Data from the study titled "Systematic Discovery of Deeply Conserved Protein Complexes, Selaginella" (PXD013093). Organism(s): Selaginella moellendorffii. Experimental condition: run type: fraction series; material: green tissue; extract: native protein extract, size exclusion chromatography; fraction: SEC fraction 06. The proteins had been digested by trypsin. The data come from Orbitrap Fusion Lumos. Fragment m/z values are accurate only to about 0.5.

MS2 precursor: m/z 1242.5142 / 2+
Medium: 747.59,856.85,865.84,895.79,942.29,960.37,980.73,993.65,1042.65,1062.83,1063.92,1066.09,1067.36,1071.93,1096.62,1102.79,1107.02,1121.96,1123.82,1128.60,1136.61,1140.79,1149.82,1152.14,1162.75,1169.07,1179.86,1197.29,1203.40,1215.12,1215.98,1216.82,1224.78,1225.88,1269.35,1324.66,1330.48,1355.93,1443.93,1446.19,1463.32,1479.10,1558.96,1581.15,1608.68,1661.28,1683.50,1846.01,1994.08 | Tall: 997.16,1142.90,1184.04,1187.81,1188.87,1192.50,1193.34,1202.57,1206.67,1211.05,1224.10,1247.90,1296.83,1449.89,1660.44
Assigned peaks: 747.59 y6, 1062.83 y9, 1149.82 y10, 1296.83 y11, 1443.93 y12, 1558.96 y13, 1846.01 y16, 997.16 y17 2+, 1142.90 y20 2+, 1063.92 y9 iso1
First choice: SLAGYM[+15.9949]GDDDM[+15.9949]FSSDLSDEQLR
Reliability: 90%
Formula: C101H154N26O43S2 | Error: +1.4 ppm | Share of listed intensity explained: 15% | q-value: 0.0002 | Taxon: Selaginella moellendorffii | Measured neutral mass: 2483.014 Da